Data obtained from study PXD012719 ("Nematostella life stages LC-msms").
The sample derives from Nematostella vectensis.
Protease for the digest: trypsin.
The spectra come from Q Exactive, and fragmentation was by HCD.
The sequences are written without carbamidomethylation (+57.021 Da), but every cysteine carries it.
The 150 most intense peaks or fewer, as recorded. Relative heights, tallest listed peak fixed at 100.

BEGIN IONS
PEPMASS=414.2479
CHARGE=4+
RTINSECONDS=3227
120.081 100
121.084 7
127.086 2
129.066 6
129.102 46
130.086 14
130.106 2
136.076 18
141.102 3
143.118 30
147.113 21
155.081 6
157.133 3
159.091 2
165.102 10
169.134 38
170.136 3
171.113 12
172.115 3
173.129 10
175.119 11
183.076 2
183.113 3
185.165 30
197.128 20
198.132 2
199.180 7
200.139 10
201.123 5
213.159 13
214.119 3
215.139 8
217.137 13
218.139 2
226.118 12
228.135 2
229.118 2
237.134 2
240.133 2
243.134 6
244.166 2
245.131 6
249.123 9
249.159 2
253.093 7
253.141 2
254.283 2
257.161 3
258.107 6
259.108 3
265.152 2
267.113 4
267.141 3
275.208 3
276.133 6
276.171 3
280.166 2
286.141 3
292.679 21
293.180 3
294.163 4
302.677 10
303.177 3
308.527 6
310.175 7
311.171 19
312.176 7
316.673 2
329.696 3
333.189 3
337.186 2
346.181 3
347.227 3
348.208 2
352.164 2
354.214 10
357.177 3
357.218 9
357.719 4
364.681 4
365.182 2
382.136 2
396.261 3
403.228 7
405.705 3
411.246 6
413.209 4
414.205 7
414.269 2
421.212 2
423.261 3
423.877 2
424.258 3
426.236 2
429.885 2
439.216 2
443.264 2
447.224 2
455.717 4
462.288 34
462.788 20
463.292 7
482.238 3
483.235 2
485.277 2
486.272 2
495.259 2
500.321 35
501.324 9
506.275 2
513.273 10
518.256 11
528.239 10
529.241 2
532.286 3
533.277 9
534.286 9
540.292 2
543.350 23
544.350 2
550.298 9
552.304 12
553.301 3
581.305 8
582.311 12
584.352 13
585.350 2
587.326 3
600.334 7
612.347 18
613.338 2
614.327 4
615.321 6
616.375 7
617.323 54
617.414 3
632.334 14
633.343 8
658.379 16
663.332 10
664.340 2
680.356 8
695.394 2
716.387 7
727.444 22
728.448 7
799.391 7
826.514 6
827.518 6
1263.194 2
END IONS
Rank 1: FKQEVVPVNIPQKK
Chance of being right: 99%
Modifications: none
Chemical formula: C77H128N20O20
Theoretical neutral mass: 1652.9614 Da
Precursor error: +0.7 ppm
Bond coverage: 9 of 13
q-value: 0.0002
From protein: acetyl-CoA C-acetyltransferase (NEMVEDRAFT_v1g239738, A7RPB4)
Protein positions: 194-207
Protein's organism: Nematostella vectensis
Peak labels: immonium F 120.081 | immonium F isotope 121.084 | y1-18 129.102 | y1-17 130.086 | y1-18 isotope 130.106 | y1 147.113 | b4^2 267.141 | y2 275.208 | b2 276.171 | y8^3 308.527 | int PVN 311.171 | int PVN isotope 312.176 | b5^2 316.673 | int PQK 354.214 | int QEV 357.177 | int PVNI 424.258 | y8^2 462.288 | y8^2 isotope 462.788 | y8^2 2nd isotope 463.292 | y4 500.321 | y4 isotope 501.324 | b4 533.277 | b5-18 614.327 | b5-17 615.321 | b5 632.334 | b5 isotope 633.343 | y6 727.444 | y6 isotope 728.448 | y7 826.514 | y7 isotope 827.518